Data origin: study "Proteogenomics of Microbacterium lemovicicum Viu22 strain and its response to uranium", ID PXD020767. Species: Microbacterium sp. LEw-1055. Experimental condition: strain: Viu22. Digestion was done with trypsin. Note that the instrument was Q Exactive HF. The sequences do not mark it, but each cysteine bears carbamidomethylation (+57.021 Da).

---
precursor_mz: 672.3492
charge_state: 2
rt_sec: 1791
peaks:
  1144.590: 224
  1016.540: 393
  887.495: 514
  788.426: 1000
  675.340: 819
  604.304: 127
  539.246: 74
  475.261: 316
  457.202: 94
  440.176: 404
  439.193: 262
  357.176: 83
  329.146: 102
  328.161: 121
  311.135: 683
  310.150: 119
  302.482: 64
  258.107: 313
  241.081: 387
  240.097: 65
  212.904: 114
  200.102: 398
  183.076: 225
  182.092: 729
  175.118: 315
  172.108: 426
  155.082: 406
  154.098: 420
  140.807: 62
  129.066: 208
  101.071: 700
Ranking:
- QAQEVIAEQATR (likely)
- QAQEVLAEQATR (unlikely)
Neutral mass: 1342.684 Da
Labelled peaks, assuming the first: {"175.118": "y1+", "475.261": "y4+", "604.304": "y5+", "675.340": "y6+", "788.426": "y7+", "887.495": "y8+", "1016.540": "y9+", "1144.590": "y10+", "200.102": "b2+", "328.161": "b3+", "457.202": "b4+", "182.092": "b2-H2O+", "183.076": "b2-NH3+", "310.150": "b3-H2O+", "311.135": "b3-NH3+", "439.193": "b4-H2O+", "440.176": "b4-NH3+", "539.246": "b5-NH3+", "101.071": "a1+", "172.108": "a2+", "240.097": "int(QE-H2O)", "258.107": "int(QE)", "329.146": "int(AQE)", "357.176": "int(QEV)"}